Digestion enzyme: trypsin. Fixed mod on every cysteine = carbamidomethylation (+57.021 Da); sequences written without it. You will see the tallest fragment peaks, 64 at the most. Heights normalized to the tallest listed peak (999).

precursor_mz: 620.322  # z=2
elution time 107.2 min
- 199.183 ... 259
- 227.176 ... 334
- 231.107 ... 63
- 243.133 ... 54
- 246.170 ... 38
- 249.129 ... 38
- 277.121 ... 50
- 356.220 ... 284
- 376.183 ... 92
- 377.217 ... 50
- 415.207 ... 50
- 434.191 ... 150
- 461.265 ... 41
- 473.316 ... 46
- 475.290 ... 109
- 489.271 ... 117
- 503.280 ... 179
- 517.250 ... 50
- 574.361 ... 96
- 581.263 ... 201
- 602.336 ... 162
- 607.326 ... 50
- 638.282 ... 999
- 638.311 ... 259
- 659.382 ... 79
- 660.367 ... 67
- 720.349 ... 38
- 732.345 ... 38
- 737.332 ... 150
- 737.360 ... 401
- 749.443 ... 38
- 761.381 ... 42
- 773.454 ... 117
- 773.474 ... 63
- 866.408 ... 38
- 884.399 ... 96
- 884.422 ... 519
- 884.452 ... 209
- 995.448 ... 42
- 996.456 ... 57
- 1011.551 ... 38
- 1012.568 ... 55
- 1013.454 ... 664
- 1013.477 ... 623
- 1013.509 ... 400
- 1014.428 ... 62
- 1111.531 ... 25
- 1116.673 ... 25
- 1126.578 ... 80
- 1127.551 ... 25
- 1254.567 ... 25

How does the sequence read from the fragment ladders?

For precursor m/z 620.322 and charge 2+: neutral mass 1238.629 Da.

y ladder from the C-terminus, baseline water + proton = 19.018:
y ion 434.191: +415.173 = unidentified residues
y ion 581.263: +147.072 = F
y ion 638.282: +57.019 = G
y ion 737.360: +99.078 = V
y ion 884.422: +147.062 = F
y ion 1013.477: +129.055 = E
Last y ion to whole peptide (MH+): 226.16 = maybe L/I + L/I

In the b series, reading runs from the N-terminus and begins at a proton (1.007):
b2 227.176: +226.169 = maybe L/I + L/I
b3 356.220: +129.044 = E
b4 503.280: +147.060 = F
b ion 659.382: +156.102 = a gap consistent with R, or G + V

Putting the steps together: (226.169 Da)EFVGF(415.173 Da). This is not a full sequence.

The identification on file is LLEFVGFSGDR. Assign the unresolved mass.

226.169 = LL (calculated 226.168)
415.173 = SGDR (calculated 415.182)
Its calculated mass is 1238.630 Da, and the precursor gives 1238.629.

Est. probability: 99%
Peak identities:
a(2) 199.18
b(2) 227.18
int. LE 243.13
int. EF 277.12
b(3) 356.22
int. EFV 376.18
y(4) 434.19
a(4) 475.29
int. LEFV 489.27
b(4) 503.28
y(5) 581.26
y(6) 638.28
b(6) 659.38
y(7) 737.36
y(8)-H2O 866.41
y(8) 884.42
y(9)-H2O 995.45
y(9)-NH3 996.46
y(9) 1013.48